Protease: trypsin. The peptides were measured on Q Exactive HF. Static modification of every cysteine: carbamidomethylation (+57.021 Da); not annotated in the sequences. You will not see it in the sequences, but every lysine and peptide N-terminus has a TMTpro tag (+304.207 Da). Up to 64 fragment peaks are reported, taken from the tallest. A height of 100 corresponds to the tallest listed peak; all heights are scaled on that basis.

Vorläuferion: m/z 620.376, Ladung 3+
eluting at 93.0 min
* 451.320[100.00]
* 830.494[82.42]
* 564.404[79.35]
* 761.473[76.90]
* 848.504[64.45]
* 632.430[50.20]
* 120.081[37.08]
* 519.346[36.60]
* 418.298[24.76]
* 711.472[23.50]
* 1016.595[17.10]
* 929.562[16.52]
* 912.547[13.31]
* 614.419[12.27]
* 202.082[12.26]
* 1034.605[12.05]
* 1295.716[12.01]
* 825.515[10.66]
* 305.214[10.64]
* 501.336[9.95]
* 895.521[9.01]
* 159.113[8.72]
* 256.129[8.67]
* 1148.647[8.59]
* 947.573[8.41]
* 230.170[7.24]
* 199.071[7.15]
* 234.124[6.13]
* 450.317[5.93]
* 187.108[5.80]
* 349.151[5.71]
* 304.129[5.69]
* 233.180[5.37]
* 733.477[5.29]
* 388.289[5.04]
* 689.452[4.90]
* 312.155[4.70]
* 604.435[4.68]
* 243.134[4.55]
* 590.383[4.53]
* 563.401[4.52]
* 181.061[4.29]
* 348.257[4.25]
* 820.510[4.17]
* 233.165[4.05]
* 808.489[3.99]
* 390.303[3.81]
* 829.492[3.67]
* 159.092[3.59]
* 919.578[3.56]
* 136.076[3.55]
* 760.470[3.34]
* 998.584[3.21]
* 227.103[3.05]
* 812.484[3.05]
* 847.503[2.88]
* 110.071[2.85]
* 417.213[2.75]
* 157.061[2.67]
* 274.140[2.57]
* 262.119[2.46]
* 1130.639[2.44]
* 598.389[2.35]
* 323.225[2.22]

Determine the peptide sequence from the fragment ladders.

Converting the precursor at m/z 620.376 (3+) to neutral mass gives 1858.106 Da.

For the y series, read from the C-terminus and start from water plus a proton (19.018):
y1 451.320: +432.302 = K(+304.21)
y2 564.404: +113.084 = L/I
y3 711.472: +147.068 = F
y4 825.515: +114.043 = N
y5 912.547: +87.032 = S
Subtracting the last y ion from MH+: 946.57 = an unresolved gap

b series from the N-terminal end, starting value H+ (1.007):
b1 418.298: +417.291 = L/I with the terminal +304.21
b2 519.346: +101.048 = T
b3 632.430: +113.084 = L/I
b4 761.473: +129.043 = E
b5 848.504: +87.031 = S
b6 947.573: +99.069 = V
b7 1034.605: +87.032 = S
b8 1148.647: +114.042 = N
b9 1295.716: +147.069 = F
Subtracting water and the last b ion from MH+: 545.39 = possibly K(+304.21) + L/I

The matching sequence is ITLESVSNFLK, which has a calculated mass of 1858.106 Da. Caveat: nothing in these steps tells L from I.

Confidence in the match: 99%
Identified fragments: 120.081 is immonium F | 159.113 is SV-CO internal | 187.108 is SV internal | 202.082 is SN internal | 234.124 is NF-CO internal | 243.134 is LE internal | 256.129 is SVS-H2O internal | 262.119 is NF internal | 274.140 is SVS internal | 305.214 is intact tag | 349.151 is SNF internal | 390.303 is a1 | 418.298 is b1 | 451.320 is y1 | 501.336 is b2-H2O | 519.346 is b2 | 564.404 is y2 | 604.435 is a3 | 614.419 is b3-H2O | 632.430 is b3 | 711.472 is y3 | 733.477 is a4 | 761.473 is b4 | 808.489 is y4-NH3 | 820.510 is a5 | 825.515 is y4 | 830.494 is b5-H2O | 848.504 is b5 | 895.521 is y5-NH3 | 912.547 is y5 | 919.578 is a6 | 929.562 is b6-H2O | 947.573 is b6 | 1016.595 is b7-H2O | 1034.605 is b7 | 1130.639 is b8-H2O | 1148.647 is b8 | 1295.716 is b9